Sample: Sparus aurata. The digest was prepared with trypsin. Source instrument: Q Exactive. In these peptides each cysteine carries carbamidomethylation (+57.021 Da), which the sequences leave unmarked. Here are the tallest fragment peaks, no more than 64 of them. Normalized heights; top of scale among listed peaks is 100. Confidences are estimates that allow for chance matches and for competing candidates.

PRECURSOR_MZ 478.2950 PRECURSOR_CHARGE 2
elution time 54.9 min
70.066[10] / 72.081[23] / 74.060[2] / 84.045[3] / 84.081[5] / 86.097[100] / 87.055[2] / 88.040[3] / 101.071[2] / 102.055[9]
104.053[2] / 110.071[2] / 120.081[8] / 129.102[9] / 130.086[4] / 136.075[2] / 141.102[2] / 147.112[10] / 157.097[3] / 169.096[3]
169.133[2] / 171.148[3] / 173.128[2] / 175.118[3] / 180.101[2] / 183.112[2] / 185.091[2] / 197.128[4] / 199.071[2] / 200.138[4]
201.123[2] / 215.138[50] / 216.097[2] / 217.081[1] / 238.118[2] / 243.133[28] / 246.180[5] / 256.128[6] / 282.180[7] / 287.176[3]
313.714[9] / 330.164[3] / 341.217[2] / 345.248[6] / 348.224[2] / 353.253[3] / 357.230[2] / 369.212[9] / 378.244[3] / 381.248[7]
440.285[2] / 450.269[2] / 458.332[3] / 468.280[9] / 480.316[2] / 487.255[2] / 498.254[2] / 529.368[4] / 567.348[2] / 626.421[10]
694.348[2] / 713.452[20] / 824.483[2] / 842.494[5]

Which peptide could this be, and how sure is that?
LESPALVVK (prob. 99%)

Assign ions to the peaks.
147.112 y1+
246.180 y2+
345.248 y3+
458.332 y4+
529.368 y5+
626.421 y6+
313.714 y6++
713.452 y7+
357.230 y7++
842.494 y8+
243.133 b2+
330.164 b3+
498.254 b5+
129.102 y1-H2O+
130.086 y1-NH3+
348.224 y7-H2O++
824.483 y8-H2O+
215.138 a2+
141.102 internal PA-CO
157.097 internal SP-CO
169.096 internal PA
185.091 internal SP
199.071 internal ES-H2O
217.081 internal ES
238.118 internal SPA-H2O
256.128 internal SPA
282.180 internal PAL
369.212 internal SPAL
381.248 internal PALV
480.316 internal PALVV
70.066 immonium P
72.081 immonium V
84.045 immonium E-H2O
84.081 immonium K-NH3
86.097 immonium L/I
102.055 immonium E

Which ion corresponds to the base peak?
The m/z 86.097 peak is immonium L/I, meaning the immonium ion of leucine or isoleucine.

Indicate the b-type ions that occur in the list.
b2, b3 and b5.

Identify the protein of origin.
Periplakin (PPL, A0A671V0I1), residues 828 to 836.